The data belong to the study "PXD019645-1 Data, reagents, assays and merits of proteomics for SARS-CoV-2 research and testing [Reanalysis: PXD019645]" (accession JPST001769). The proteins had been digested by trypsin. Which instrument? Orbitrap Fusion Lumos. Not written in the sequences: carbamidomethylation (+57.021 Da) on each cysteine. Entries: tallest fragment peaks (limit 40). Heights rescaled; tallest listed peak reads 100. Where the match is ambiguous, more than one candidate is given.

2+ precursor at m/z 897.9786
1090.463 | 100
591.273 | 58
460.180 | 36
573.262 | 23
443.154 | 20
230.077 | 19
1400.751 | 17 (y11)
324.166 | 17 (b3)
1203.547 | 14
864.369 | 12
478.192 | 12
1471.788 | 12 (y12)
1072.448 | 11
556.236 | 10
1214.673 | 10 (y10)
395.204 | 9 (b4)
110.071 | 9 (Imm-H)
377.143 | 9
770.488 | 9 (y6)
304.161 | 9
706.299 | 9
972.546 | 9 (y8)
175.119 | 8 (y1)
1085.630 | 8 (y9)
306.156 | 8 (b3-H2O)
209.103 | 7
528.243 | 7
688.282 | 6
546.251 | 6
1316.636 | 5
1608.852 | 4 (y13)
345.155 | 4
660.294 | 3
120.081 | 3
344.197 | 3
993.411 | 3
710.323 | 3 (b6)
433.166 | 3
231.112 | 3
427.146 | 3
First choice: SVHAWEISDQLLQIR
Probability: 0.99
Next best: nothing close
Chemical formula: C80H127N23O24; Mass error: +0.1 ppm; Share of listed intensity explained: 24%; Bonds covered: 8 of 14; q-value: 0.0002; Order not fixed by the main ion series: S1-V2, S8-D9, Q10-I14